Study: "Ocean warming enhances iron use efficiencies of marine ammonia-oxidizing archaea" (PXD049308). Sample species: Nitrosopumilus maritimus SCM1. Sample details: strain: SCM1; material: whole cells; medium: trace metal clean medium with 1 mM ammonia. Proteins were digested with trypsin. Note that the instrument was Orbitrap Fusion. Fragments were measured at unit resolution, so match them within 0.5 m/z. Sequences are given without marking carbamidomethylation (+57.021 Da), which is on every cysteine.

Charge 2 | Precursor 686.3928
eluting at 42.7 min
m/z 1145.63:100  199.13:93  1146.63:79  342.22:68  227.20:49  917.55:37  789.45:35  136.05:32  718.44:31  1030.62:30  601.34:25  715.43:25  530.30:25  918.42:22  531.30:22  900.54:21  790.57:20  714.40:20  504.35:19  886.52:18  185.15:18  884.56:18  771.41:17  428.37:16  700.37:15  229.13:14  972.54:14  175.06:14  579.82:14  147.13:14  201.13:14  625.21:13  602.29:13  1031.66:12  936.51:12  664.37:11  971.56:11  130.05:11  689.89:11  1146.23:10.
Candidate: IIDIQATIDELK (0.99)
Modified residues: none | Precursor error: +3.9 ppm | Source protein: site-specific DNA-methyltransferase (adenine-specific) (Nmar_0606, A9A373) | Precursor neutral mass: 1370.771 Da | Residues the ladder does not order: T7-I8, D9-L11
Peaks accounted for: 147.13 -> y1, 504.35 -> y4, 718.44 -> y6, 789.45 -> y7, 917.55 -> y8, 1030.62 -> y9, 1145.63 -> y10, 227.20 -> b2, 342.22 -> b3, 130.05 -> y1-NH3, 700.37 -> y6-H2O, 771.41 -> y7-H2O, 900.54 -> y8-NH3, 199.13 -> a2, 790.57 -> y7 iso1, 918.42 -> y8 iso1, 1031.66 -> y9 iso1